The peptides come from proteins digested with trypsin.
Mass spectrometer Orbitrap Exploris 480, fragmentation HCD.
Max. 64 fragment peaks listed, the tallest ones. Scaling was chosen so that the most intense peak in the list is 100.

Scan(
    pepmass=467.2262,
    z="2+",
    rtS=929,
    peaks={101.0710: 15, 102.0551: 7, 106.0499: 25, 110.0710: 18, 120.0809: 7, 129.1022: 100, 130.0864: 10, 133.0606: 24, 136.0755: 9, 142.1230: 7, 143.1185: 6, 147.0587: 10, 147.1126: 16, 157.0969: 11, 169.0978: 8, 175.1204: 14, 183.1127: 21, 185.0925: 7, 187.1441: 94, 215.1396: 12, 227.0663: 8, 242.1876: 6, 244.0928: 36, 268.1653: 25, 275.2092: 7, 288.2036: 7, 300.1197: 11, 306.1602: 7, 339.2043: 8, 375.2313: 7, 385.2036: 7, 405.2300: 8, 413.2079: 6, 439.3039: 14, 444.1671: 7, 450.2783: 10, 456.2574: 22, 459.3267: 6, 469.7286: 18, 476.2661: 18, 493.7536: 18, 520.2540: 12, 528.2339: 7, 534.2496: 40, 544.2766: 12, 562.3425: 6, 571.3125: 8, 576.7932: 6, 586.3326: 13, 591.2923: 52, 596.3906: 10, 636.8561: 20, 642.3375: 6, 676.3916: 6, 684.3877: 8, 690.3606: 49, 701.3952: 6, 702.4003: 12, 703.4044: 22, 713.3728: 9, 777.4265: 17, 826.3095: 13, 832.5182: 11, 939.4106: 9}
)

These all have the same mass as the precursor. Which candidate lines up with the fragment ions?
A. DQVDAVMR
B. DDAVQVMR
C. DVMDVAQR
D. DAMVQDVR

A, i.e. DQVDAVMR. The b and y ions that match come to 7 for A, 4 for B, 1 for C and 1 for D.

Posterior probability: 0.99
Assignments: immonium Q 101.0710, y1 175.1204, b2-NH3 227.0663, b2 244.0928, y2 306.1602, y3 405.2300, y4 476.2661, y5 591.2923, y6 690.3606